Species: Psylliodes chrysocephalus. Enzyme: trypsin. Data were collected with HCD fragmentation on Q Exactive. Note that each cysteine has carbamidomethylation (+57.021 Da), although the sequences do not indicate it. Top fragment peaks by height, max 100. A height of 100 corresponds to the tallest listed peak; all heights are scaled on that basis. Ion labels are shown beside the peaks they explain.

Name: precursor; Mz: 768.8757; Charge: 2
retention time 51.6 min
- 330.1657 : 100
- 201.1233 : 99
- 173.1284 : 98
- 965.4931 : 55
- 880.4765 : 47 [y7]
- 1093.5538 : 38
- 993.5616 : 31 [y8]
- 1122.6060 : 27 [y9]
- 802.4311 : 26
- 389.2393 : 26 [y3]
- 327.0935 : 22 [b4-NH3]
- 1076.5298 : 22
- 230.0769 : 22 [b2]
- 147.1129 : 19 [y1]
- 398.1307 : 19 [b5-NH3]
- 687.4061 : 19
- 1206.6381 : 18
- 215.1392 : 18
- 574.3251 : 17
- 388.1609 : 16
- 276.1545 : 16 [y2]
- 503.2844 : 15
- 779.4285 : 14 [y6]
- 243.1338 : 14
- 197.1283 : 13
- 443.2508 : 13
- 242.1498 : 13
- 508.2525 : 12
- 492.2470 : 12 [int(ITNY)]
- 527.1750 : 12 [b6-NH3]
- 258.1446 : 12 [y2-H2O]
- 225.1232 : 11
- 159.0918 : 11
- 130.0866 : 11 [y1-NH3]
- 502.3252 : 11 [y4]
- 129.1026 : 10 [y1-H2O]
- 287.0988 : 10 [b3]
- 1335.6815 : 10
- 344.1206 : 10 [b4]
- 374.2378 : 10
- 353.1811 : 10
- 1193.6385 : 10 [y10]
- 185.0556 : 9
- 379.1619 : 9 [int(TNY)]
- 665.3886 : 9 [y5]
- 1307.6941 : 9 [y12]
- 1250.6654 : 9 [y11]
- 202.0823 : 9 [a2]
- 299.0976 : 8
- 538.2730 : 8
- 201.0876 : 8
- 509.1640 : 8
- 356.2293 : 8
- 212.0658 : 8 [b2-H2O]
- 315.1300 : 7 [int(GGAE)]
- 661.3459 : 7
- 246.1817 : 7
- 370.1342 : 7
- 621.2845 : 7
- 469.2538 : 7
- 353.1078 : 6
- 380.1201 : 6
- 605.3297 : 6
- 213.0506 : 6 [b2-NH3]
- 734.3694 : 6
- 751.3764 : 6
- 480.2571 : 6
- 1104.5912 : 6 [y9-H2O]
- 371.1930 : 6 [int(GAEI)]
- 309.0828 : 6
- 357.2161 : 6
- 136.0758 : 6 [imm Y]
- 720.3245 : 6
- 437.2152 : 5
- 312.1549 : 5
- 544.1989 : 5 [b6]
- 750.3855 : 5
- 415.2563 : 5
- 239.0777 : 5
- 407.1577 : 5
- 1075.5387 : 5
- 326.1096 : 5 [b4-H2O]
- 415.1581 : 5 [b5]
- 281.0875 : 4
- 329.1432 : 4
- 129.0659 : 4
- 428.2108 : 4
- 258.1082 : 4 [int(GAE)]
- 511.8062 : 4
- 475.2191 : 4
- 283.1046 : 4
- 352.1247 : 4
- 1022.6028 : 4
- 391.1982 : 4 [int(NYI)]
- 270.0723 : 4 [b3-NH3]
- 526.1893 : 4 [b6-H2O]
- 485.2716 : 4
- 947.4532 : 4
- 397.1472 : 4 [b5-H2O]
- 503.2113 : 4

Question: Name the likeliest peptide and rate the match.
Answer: DNGGAEITNYIIEK (0.90)

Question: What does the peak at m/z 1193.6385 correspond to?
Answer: m/z 1193.6385: y10, the last 10 residues (AEITNYIIEK), charge 1+.

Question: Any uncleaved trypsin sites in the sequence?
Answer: Zero.